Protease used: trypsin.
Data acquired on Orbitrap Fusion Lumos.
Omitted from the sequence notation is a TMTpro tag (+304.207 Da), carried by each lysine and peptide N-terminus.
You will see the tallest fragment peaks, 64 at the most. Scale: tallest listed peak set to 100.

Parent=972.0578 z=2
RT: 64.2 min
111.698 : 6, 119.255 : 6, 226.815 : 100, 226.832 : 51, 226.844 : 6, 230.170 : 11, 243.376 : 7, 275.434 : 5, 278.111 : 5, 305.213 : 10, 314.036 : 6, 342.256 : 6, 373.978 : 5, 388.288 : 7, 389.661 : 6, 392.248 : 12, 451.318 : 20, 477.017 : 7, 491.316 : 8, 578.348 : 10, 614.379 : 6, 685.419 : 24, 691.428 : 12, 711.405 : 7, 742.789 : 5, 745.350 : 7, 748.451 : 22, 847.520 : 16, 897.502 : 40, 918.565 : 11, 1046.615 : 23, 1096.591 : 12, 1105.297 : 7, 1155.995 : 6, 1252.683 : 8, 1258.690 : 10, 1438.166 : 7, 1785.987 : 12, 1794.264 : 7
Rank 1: SVSLGVAQPDAYK, 99%
Calculated monoisotopic mass: 1942.1021 Da; Error: -0.5 ppm; Explained intensity: 45%; Bond coverage: 11 of 12; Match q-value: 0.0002; Precursor neutral mass: 1942.101 Da
Annotated peaks: 305.213 = whole tag | 392.248 = b1 | 451.318 = y1 | 491.316 = b2 | 578.348 = b3 | 614.379 = y2 | 685.419 = y3 | 691.428 = b4 | 748.451 = b5 | 847.520 = b6 | 897.502 = y5 | 918.565 = b7 | 1046.615 = b8 | 1096.591 = y7 | 1252.683 = y9 | 1258.690 = b10